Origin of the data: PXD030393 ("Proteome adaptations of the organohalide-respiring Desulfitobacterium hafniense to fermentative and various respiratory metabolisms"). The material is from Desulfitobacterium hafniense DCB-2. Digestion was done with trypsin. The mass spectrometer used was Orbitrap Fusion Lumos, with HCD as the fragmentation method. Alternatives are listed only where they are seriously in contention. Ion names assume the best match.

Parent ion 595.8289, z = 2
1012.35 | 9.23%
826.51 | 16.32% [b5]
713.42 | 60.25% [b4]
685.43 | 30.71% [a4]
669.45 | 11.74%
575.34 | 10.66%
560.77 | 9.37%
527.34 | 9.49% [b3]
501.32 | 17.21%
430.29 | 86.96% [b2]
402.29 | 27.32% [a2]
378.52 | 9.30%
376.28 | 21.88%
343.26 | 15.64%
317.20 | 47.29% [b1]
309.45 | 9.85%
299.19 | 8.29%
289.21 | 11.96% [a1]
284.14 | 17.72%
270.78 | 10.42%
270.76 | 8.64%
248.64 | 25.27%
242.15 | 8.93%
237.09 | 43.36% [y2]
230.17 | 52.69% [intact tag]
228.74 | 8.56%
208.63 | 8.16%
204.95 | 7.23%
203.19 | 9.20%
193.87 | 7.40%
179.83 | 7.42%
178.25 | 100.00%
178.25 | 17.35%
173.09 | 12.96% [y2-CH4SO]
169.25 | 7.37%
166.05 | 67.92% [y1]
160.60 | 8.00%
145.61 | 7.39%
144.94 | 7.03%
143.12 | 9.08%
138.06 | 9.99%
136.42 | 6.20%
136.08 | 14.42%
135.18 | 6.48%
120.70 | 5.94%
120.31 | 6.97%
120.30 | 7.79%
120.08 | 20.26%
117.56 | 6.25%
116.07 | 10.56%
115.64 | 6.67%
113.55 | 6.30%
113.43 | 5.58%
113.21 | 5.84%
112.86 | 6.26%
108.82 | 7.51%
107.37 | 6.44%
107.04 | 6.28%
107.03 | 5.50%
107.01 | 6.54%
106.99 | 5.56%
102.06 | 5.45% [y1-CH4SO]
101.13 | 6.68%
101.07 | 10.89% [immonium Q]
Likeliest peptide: [TMT6plex]-SIPWIQAM[Oxidation], probability 99%
Molecular formula: C52[13C]4H88N11[15N]O14S
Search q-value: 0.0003
Protein match: Aldo/keto reductase (Dhaf_3563, B8FQC0)
Residues: 212-219
Species: Desulfitobacterium hafniense
Peptide ends: one end was not made by the enzyme